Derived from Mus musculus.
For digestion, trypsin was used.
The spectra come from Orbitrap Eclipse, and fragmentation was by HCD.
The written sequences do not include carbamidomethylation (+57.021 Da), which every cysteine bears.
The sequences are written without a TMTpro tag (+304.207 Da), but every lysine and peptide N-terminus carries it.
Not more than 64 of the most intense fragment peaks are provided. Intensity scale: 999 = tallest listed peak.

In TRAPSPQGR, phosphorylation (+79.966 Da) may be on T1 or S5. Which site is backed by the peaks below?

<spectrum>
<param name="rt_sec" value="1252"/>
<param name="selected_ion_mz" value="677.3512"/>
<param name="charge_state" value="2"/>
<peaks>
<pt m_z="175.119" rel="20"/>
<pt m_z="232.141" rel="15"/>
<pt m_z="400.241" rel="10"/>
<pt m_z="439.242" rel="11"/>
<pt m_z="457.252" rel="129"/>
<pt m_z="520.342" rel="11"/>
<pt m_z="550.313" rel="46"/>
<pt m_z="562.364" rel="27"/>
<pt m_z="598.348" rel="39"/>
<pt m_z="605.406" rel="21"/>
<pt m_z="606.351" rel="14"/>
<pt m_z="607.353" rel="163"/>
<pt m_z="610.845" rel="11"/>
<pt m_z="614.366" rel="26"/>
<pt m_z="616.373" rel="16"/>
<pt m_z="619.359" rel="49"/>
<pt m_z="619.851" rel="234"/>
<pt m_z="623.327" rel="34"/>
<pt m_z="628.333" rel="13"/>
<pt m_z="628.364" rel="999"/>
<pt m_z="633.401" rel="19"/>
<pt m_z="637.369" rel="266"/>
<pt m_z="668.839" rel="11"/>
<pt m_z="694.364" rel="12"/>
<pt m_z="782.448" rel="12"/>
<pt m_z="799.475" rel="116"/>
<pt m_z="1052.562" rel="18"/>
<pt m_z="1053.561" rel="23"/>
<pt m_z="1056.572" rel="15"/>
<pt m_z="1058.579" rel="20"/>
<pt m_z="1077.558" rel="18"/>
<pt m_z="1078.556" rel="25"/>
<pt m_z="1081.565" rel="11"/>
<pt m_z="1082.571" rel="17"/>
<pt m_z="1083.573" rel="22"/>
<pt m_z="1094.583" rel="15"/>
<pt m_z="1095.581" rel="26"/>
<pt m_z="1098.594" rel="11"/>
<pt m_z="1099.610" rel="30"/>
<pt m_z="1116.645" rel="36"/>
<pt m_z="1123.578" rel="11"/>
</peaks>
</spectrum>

The modified residue is S5: TRAPS[Phospho]PQGR. S5 accounts for b(2) at 562.364 and b(3) at 633.401, which T1 cannot do.

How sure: 99%
Fragment matches: 175.119 (y(1)), 232.141 (y(2)), 400.241 (b(5)-H3PO4++), 439.242 (y(4)-H2O), 457.252 (y(4)), 562.364 (b(2)), 605.406 (a(3)), 616.373 (b(3)-NH3), 623.327 (y(6)-H3PO4), 628.364 (precursor-H3PO4++), 633.401 (b(3)), 668.839 (precursor-NH3++), 694.364 (y(7)-H3PO4), 799.475 (b(5)-H3PO4)